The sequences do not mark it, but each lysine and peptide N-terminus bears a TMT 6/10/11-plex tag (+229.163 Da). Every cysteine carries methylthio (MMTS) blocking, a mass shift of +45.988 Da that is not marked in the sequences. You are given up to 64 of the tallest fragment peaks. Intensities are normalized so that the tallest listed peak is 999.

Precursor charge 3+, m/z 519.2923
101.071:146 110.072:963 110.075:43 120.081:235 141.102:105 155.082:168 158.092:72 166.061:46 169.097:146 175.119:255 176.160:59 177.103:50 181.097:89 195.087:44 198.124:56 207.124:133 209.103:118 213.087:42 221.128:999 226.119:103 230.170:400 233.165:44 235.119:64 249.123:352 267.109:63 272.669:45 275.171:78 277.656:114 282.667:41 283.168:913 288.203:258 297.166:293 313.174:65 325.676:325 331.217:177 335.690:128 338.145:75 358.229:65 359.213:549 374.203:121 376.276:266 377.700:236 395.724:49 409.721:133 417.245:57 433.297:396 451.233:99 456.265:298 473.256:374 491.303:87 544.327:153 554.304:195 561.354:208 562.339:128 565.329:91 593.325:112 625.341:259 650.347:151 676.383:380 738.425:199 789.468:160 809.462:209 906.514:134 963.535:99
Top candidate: EPHGPALAHELR (0.99)
PTMs: only the fixed ones; Calculated mass: 1554.8470 Da; Precursor error: +5.2 ppm; Intensity explained: 53%; Backbone bonds with an ion: 11 of 11; Protein: Methanethiol oxidase (SELENBP1, A0A5F9D1J7); Position in protein: 474-485; Organism: Oryctolagus cuniculus; Precursor neutral mass: 1554.855 Da
Annotated peaks:
101.071 146 none
110.072 963 imm. H
110.075 43 none
120.081 235 none
141.102 105 PA-CO internal
155.082 168 GP internal
158.092 72 y(1)-NH3
166.061 46 none
169.097 146 PA internal
175.119 255 y(1)
176.160 59 none
177.103 50 none
181.097 89 none
195.087 44 HG internal
198.124 56 none
207.124 133 PH-CO internal
209.103 118 AH internal
213.087 42 none
221.128 999 none
226.119 103 GPA internal
230.170 400 tag ion
233.165 44 none
235.119 64 PH internal
249.123 352 none
267.109 63 HE internal
272.669 45 none
275.171 78 none
277.656 114 y(4)²⁺
282.667 41 none
283.168 913 none
288.203 258 y(2)
297.166 293 b(3)²⁺
313.174 65 y(5)²⁺
325.676 325 b(4)²⁺
331.217 177 a(1)
335.690 128 none
338.145 75 AHE internal
358.229 65 none
359.213 549 b(1)
374.203 121 b(5)²⁺
376.276 266 none
377.700 236 none
395.724 49 none
409.721 133 b(6)²⁺
417.245 57 y(3)
433.297 396 none
451.233 99 LAHE internal
456.265 298 b(2)
473.256 374 none
491.303 87 none
544.327 153 none
554.304 195 y(4)
561.354 208 none
562.339 128 none
565.329 91 a(3)
593.325 112 b(3)
625.341 259 y(5)
650.347 151 b(4)
676.383 380 none
738.425 199 y(6)
789.468 160 none
809.462 209 y(7)
906.514 134 y(8)
963.535 99 y(9)

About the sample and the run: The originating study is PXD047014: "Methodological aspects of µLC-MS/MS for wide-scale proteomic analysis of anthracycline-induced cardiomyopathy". The sample derives from Oryctolagus cuniculus. Sample conditions: strain: New Zealand White; material: left ventricular myocardium; tmt channels: daunorubicin-treated and saline control, 3 animals each. The protease used was trypsin. Mass spectrometer: Q Exactive. Fragmentation method: HCD.